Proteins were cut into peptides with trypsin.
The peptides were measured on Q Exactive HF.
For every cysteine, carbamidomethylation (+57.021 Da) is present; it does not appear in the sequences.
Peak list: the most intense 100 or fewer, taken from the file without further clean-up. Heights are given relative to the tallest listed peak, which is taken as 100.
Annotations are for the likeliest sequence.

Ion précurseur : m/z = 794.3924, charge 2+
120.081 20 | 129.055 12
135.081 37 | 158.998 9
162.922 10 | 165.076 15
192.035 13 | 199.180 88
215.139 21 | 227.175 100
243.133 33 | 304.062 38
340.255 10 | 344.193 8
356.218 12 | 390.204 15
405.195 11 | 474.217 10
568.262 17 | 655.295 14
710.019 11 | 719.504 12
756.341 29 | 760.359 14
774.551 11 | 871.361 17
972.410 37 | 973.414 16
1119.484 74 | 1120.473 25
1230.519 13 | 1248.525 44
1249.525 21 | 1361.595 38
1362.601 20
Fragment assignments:
y3	405.20
y4	568.26
y5	655.30
y6	756.34
y7	871.36
y8	972.41
y9	1119.48
y10	1248.53
y11	1361.60
b2	227.18
b3	340.26
y10-H2O	1230.52
a2	199.18
internal LE-CO	215.14
internal LE	243.13
internal LLE	356.22
internal LEF	390.20
imm(F)	120.08
y8 M+1	973.41
y10 M+1	1249.53
y11 M+1	1362.60
Peptide: LLLEFTDTSYEEK, probability 0.99
Mods: none; Chemical formula: C72H110N14O26; Calculated monoisotopic mass: 1586.7716 Da; Intensity explained: 74%; Backbone bonds with an ion: 9 of 12